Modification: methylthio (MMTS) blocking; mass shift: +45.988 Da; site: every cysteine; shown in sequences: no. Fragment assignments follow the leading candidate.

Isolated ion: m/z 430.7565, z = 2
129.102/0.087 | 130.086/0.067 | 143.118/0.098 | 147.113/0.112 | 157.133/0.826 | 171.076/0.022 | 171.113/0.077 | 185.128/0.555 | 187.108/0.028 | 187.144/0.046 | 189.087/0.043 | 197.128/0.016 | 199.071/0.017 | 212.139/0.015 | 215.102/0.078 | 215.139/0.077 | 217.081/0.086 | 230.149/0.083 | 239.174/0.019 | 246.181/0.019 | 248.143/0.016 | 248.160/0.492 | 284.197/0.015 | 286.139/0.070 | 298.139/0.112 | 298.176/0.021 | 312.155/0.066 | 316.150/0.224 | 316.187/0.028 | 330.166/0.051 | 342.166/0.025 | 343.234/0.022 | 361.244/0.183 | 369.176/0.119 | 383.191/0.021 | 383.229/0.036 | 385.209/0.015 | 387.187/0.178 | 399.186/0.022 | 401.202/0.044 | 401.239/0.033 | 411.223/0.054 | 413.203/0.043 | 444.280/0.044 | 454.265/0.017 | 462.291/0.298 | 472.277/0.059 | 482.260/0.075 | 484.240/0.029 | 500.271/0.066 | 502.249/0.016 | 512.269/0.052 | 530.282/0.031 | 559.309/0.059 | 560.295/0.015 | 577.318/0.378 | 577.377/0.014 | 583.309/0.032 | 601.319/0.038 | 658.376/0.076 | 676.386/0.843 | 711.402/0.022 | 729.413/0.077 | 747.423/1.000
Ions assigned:
129.102: y1-H2O
130.086: y1-NH3
143.118: int(AV-CO)
147.113: y1
157.133: a2
171.113: int(AV)
185.128: b2
187.108: int(VD-CO)
187.144: int(TL-CO)
189.087: int(DT-CO)
197.128: int(TL-H2O)
199.071: int(DT-H2O)
215.102: int(VD)
215.139: int(TL)
217.081: int(DT)
230.149: y2-H2O
248.160: y2
284.197: b3
286.139: int(AVD)
298.139: int(VDT-H2O)
298.176: int(TLT-H2O)
312.155: int(DTL-H2O)
316.150: int(VDT)
316.187: int(TLT)
330.166: int(DTL)
343.234: y3-H2O
361.244: y3
387.187: int(AVDT)
444.280: y4-H2O
462.291: y4
472.277: a5
482.260: b5-H2O
500.271: b5
559.309: y5-H2O
560.295: y5-NH3
577.318: y5
658.376: y6-H2O
676.386: y6
729.413: y7-H2O
747.423: y7
Candidate peptides:
1. IAVDTLTK	99%
PTMs: none
Formula: C38H69N9O13
Monoisotopic mass: 859.5015 Da
Matched intensity: 90%
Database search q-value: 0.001
Protein match: T-complex protein 1 subunit epsilon (AXG93_392s1240, A0A176WSJ9)
Location: 139-146
Measured neutral mass: 859.498 Da
Order taken from the database: none

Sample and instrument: In terms of species, the sample is from Marchantia polymorpha. The peptides come from proteins digested with trypsin. Instrument: Orbitrap Exploris 480; fragmentation: HCD.